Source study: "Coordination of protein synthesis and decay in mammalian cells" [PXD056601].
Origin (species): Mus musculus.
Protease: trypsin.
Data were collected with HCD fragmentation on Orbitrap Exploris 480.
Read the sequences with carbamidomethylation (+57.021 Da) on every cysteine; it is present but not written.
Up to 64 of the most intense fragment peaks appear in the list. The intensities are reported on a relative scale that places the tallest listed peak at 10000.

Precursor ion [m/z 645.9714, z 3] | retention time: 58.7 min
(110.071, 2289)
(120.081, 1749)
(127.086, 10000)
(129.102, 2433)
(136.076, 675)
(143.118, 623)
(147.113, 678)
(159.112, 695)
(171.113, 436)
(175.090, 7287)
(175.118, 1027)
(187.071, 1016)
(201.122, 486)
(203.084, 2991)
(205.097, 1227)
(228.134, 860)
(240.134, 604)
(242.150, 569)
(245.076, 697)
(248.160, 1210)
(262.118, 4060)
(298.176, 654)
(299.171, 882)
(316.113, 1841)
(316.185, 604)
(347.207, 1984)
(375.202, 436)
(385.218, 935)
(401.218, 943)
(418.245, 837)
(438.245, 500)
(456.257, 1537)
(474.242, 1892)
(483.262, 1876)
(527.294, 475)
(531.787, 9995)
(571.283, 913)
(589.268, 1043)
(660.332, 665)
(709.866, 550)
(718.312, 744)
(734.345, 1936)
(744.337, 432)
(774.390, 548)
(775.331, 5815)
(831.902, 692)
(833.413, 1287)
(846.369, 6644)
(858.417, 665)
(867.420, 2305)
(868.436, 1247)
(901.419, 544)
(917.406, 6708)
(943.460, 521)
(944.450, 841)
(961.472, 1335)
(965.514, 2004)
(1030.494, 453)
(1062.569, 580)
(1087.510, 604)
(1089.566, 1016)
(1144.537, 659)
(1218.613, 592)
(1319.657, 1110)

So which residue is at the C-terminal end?
K, lysine.

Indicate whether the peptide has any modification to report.
No reportable modification.

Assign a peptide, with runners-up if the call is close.
AMADEVTEKQVYDAHTK
Match confidence: 90%

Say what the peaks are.
imm H 110.071 | y1-H2O 129.102 | imm Y 136.076 | y1 147.113 | a2 175.090 | b2 203.084 | y2 248.160 | internal ADE 316.113 | y3 385.218 | y4-H2O 438.245 | y4 456.257 | y5 571.283 | y11++ 660.332 | y12++ 709.866 | b7 718.312 | y6 734.345 | y13++ 774.390 | y14++ 831.902 | y7 833.413 | y15-H2O++ 858.417 | y15++ 867.420 | y8-H2O 943.460 | y8-NH3 944.450 | y8 961.472 | y9 1089.566 | y10 1218.613 | y11 1319.657

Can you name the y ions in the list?
y1, y2, y3, y4, y5, y6, y7, y8, y9, y10, y11, y12, y13, y14 and y15.

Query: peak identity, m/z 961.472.
That's y8 at m/z 961.472, in other words the last 8 residues (QVYDAHTK), charge 1+.

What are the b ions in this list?
b2 and b7.

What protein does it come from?
Caveolin-1 (Cav1, P49817), residues 31 to 47.